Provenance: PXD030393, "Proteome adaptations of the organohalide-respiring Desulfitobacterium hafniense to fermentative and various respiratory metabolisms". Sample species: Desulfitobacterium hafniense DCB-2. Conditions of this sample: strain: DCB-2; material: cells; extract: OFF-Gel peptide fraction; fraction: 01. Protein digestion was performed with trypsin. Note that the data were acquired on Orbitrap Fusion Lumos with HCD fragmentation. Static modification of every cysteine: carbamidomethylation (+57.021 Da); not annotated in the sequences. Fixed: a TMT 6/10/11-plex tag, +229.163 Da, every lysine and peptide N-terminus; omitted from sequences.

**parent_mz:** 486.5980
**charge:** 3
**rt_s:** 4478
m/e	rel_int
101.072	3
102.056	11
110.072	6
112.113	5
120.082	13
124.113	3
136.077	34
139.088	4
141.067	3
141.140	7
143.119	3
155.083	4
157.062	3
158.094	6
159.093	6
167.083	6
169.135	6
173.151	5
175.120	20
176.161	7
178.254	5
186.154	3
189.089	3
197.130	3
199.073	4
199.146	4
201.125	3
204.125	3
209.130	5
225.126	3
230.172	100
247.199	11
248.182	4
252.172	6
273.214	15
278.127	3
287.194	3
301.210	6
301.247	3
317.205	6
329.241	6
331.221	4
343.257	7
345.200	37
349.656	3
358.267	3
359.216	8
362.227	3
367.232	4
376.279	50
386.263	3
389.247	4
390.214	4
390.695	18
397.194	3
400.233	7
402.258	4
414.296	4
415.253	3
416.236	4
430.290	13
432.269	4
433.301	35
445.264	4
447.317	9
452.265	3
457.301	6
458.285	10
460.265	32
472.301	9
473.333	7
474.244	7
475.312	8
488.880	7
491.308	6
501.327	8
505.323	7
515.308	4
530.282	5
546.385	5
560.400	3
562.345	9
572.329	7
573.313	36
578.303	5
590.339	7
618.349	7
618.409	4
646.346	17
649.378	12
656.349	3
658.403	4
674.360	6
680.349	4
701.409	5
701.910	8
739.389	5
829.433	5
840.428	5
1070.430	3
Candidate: TEWYSEGK
Confidence: 99%
Formula: C61[13C]8H102N12[15N]2O20 | Precursor mass error: +8.1 ppm | Share of listed intensity explained: 37% | Bond coverage: 7 of 7 | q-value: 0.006 | Taxon: Desulfitobacterium hafniense | Observed mass: 1456.772 Da | Order not fixed by the main ion series: none
Peak identities: 230.172 intact tag | 376.279 y1+ | 433.301 y2+ | 136.077 Imm-Y | 460.265 b2+ | 646.346 b3+ | 649.378 y4+ | 102.056 Imm-E | 562.345 y3+ | 618.349 a3+ | 159.093 Imm-W | 331.221 b1+ | 432.269 a2+ | 358.267 y1-H2O+